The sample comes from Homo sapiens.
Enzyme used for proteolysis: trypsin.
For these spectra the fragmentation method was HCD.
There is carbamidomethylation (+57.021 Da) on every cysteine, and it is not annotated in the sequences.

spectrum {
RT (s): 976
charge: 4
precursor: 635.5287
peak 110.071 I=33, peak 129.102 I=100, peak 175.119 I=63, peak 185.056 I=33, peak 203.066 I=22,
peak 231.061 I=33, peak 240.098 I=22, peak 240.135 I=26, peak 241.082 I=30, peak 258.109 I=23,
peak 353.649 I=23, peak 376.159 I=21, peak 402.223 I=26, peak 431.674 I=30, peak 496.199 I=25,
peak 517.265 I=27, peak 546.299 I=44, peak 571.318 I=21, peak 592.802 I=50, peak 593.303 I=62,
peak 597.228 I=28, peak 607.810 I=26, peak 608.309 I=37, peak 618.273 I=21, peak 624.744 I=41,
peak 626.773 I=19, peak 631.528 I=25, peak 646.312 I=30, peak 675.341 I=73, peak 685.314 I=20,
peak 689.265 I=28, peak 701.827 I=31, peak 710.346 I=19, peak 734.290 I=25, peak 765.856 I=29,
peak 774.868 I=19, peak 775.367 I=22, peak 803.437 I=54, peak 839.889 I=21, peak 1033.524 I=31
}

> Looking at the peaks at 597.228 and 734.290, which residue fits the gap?
Taking the difference yields 137.062, in agreement with histidine (H), residue mass 137.059.

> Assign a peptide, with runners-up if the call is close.
DDTHQHQEEQEETEKEENKR, 0.99

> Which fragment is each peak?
[(110.071, "immonium H"), (175.119, "y1"), (203.066, "a2"), (231.061, "b2"), (240.098, "internal QE-H2O"), (258.109, "internal QE"), (402.223, "y6 2+"), (431.674, "b7 2+"), (496.199, "b8 2+"), (517.265, "y8 2+"), (546.299, "y4"), (597.228, "b5"), (624.744, "b10 2+"), (646.312, "y10 2+"), (675.341, "y5"), (689.265, "b11 2+"), (701.827, "y11-NH3 2+"), (710.346, "y11 2+"), (734.290, "b6"), (765.856, "y12-H2O 2+"), (774.868, "y12 2+"), (775.367, "y12 2+ isotope"), (803.437, "y6"), (1033.524, "y8")]

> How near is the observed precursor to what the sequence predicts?
The calculated m/z equals 635.5286; accordingly, the error equals +0.1 ppm.

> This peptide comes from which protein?
Hornerin (HRNR, Q86YZ3), residues 103 to 122.

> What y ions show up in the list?
y1, y4, y5, y6, y8, y10, y11 and y12.